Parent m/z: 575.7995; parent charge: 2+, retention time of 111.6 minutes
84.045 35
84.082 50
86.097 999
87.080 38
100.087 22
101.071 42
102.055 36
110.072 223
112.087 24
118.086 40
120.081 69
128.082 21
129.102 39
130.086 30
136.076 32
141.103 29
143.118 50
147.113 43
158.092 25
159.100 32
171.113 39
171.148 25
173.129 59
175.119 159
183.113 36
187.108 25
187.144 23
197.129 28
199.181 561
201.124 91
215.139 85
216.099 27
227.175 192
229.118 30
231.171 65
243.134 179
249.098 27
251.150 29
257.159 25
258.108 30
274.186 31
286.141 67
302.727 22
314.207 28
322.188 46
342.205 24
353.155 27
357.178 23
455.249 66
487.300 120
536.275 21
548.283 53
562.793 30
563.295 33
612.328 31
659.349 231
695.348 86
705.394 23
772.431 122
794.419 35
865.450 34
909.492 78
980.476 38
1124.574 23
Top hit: VADAVFPEFR (0.90)
Formula: C54H79N13O15; Calculated mass: 1149.5819 Da; Intensity explained: 17%; Bonds covered: 7 of 9; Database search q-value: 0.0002; Taxon: Caenorhabditis elegans; Neutral mass: 1149.584 Da; Order not shown by the fragments: V1-A2, P7-E8
Peak assignments: 84.045 imm. E-H2O | 102.055 imm. E | 112.087 imm. R-NH3 | 120.081 imm. F | 143.118 a2 | 158.092 y1-NH3 | 171.113 b2 | 175.119 y1 | 286.141 b3 | 322.188 y2 | 357.178 b4 | 548.283 y4 | 695.348 y5 | 794.419 y6 | 865.450 y7 | 980.476 y8

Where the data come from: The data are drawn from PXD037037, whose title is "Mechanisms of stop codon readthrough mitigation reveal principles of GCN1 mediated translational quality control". Organisms in this study: Caenorhabditis elegans and Homo sapiens. The peptides come from proteins digested with trypsin. Instrument used: Q Exactive HF. Fragmentation used: HCD.